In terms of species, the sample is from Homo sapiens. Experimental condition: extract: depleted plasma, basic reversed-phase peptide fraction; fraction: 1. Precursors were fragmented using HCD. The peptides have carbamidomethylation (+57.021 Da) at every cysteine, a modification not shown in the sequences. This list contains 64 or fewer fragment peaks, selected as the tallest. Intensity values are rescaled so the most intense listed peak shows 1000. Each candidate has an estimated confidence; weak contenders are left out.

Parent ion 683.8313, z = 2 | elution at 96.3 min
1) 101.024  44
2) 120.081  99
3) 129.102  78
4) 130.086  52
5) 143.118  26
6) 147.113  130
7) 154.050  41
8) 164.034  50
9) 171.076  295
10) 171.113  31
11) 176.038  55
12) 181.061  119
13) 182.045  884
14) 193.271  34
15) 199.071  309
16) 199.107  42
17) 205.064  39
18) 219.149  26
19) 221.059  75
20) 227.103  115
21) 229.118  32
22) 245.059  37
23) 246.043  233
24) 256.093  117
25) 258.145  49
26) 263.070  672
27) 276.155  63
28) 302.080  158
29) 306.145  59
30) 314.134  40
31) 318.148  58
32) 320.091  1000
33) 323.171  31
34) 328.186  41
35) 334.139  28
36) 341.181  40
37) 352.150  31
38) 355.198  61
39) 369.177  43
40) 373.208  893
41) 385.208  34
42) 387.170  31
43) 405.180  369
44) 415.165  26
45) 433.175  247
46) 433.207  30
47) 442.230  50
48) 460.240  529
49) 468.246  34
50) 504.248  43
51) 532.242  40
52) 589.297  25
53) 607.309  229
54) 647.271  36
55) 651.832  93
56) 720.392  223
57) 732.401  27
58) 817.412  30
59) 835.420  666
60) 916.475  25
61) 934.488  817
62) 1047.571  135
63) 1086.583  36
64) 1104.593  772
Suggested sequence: DM[+15.9949]GLVDLFSPEK
Confidence: confident, 99%
Competing matches: -
Modified residues: oxidation on M2 | Formula: C60H95N13O21S | Theoretical neutral mass: 1365.6486 Da | Protein: Antithrombin-III (SERPINC1, P01008)
Peaks accounted for: 120.08 is immonium F; 129.10 is y1-H2O; 130.09 is y1-NH3; 143.12 is GL-CO internal; 147.11 is y1; 171.11 is GL internal; 199.07 is b2-CH4SO; 199.11 is PE-CO internal; 205.06 is M[+15.9949]G internal; 227.10 is PE internal; 229.12 is DL internal; 245.06 is b2-H2O; 256.09 is b3-CH4SO; 258.15 is y2-H2O; 263.07 is b2; 276.16 is y2; 302.08 is b3-H2O; 314.13 is SPE internal; 318.15 is M[+15.9949]GL internal; 320.09 is b3; 328.19 is LVD internal; 355.20 is y3-H2O; 369.18 is b4-CH4SO; 373.21 is y3; 385.21 is GLVD internal; 405.18 is a4; 415.17 is b4-H2O; 433.18 is b4; 442.23 is y4-H2O; 460.24 is y4; 468.25 is b5-CH4SO; 504.25 is a5; 532.24 is b5; 589.30 is y5-H2O; 607.31 is y5; 647.27 is b6; 651.83 is precursor-CH4SO++; 720.39 is y6; 817.41 is y7-H2O; 835.42 is y7; 916.48 is y8-H2O; 934.49 is y8; 1047.57 is y9; 1086.58 is y10-H2O; 1104.59 is y10